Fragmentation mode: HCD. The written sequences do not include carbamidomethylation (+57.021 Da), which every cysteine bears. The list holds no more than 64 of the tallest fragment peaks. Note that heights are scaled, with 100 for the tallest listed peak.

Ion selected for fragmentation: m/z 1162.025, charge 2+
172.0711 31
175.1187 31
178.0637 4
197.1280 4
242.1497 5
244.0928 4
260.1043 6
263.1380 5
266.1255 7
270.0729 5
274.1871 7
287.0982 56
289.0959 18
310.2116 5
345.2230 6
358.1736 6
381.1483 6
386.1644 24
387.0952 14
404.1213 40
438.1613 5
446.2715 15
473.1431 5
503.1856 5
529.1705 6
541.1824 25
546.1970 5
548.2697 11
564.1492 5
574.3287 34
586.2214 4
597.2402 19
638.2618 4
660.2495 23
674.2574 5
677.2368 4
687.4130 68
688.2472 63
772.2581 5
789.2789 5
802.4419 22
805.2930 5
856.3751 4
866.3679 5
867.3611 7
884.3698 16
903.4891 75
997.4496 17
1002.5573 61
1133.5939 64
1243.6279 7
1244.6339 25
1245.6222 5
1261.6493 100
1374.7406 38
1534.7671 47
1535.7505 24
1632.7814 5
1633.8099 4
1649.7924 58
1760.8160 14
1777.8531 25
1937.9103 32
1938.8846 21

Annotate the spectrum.
172.0711: b2, 175.1187: y1, 242.1497: internal IQ, 244.0928: internal QD, 260.1043: internal VC, 270.0729: b3-NH3, 274.1871: y2, 287.0982: b3, 289.0959: internal CQ, 345.2230: y3, 358.1736: a4, 386.1644: b4, 404.1213: internal CQD, 446.2715: y4, 529.1705: b5-NH3, 546.1970: b5, 564.1492: internal CQDC, 574.3287: y5, 674.2574: b6, 687.4130: y6, 772.2581: b7-NH3, 789.2789: b7, 802.4419: y7, 903.4891: y8, 1002.5573: y9, 1133.5939: y10, 1244.6339: y11-NH3, 1261.6493: y11, 1374.7406: y12, 1534.7671: y13, 1632.7814: y14-NH3, 1649.7924: y14, 1760.8160: y15-NH3, 1777.8531: y15

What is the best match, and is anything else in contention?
{"NGDVCQDCIQMVTDIQTAVR": "confident, 99%"}